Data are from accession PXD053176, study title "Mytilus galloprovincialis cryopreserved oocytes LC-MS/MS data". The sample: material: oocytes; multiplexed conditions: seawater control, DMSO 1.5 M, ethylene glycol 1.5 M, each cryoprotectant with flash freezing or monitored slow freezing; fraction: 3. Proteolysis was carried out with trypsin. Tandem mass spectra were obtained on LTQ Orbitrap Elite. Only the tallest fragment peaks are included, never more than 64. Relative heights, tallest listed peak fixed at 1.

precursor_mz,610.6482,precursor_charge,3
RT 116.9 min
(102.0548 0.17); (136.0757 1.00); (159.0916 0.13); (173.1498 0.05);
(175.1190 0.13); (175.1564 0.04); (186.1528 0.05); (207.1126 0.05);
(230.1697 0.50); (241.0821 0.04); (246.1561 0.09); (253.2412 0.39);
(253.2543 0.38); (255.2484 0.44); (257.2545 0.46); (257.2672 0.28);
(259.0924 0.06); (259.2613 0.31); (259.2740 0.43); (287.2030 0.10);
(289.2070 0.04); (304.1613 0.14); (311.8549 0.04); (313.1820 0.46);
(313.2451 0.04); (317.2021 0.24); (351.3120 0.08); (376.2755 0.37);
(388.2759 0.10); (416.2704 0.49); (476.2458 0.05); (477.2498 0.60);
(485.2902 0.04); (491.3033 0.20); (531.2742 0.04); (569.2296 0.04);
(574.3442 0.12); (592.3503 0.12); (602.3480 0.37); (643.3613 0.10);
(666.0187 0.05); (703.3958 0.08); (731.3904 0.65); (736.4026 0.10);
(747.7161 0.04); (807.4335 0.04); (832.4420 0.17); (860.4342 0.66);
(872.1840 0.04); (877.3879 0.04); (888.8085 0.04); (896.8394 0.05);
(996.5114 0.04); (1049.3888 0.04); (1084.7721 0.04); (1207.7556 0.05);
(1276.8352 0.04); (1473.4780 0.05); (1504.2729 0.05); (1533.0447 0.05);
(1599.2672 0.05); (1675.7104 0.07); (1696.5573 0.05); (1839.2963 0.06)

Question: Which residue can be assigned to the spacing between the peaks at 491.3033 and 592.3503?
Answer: Gap 101.0470: threonine (T), residue mass 101.0477.

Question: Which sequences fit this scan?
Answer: [TMT6plex]-SVWEEYAGSTDK[TMT6plex] [0.99]

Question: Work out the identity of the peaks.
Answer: 376.2755 is y1; 491.3033 is y2; 246.1561 is y2²⁺; 592.3503 is y3; 736.4026 is y5; 807.4335 is y6; 317.2021 is b1; 416.2704 is b2; 602.3480 is b3; 731.3904 is b4; 860.4342 is b5; 289.2070 is a1; 388.2759 is a2; 703.3958 is a4; 832.4420 is a5; 241.0821 is int. EE-H2O; 259.0924 is int. EE; 102.0548 is immonium E; 136.0757 is immonium Y; 159.0916 is immonium W; 230.1697 is cleaved tag

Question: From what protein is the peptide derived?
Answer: Vitellogenin (MGAL_10B083961, A0A8B6F3S5), residues 395 to 406.

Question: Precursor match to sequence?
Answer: The m/z calculates to 610.6489, so the error is -1.2 ppm.

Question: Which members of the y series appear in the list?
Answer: y1, y2, y3, y5 and y6.

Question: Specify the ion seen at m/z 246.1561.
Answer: Assignment for m/z 246.1561: y2²⁺, i.e. the last 2 residues (DK), charge 2+.